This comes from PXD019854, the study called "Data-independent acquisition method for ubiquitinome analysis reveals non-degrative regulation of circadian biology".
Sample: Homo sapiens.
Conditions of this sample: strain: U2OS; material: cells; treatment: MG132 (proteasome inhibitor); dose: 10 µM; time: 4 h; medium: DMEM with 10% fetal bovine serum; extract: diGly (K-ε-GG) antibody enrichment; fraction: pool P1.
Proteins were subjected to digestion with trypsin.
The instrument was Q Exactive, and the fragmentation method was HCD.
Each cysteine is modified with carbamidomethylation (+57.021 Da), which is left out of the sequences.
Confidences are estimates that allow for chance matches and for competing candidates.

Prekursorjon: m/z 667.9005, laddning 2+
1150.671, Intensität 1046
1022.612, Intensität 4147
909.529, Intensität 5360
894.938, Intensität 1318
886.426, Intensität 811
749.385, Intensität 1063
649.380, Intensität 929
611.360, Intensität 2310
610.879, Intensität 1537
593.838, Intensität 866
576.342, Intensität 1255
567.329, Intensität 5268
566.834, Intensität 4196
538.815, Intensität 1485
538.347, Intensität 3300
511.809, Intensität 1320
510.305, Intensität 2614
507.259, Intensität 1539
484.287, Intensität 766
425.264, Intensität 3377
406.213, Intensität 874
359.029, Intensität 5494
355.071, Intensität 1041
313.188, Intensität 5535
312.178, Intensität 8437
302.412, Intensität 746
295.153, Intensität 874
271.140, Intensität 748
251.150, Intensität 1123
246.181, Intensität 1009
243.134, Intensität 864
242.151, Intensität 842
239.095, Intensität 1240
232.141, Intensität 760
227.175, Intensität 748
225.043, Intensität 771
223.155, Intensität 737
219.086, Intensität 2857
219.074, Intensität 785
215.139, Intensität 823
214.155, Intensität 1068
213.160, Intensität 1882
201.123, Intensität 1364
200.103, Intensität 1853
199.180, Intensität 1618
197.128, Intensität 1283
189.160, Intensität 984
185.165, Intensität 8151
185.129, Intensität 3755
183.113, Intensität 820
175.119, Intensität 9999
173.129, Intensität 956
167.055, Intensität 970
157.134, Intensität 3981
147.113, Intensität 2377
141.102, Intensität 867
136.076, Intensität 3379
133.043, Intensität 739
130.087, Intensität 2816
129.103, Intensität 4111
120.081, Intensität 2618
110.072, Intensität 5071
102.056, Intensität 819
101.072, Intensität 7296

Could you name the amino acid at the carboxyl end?
The residue is arginine (R).

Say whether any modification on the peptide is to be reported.
Yes, record a diglycine remnant of ubiquitin on K5.

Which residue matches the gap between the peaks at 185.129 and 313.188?
Gap of 128.059 observed, consistent with residue mass 128.059 for glutamine (Q).

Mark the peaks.
175.119	y1+
312.178	y2+
425.264	y3+
538.347	y4+
909.529	y6+
1022.612	y7+
511.809	y7++
1150.671	y8+
611.360	y9++
185.129	b2+
313.188	b3+
295.153	y2-NH3+
649.380	y5-H2O+
566.834	y8-H2O++
567.329	y8-NH3++
157.134	a2+
199.180	internal LI-CO
200.103	internal AQ
214.155	internal QL-CO
215.139	internal EL-CO
223.155	internal IH-CO
227.175	internal LI
242.151	internal QL
243.134	internal EL
251.150	internal IH
484.287	internal QLK[GG]
101.072	Imm-Q
102.056	Imm-E
110.072	Imm-H

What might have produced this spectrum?
LAQLK[GG]ELIHR [0.99]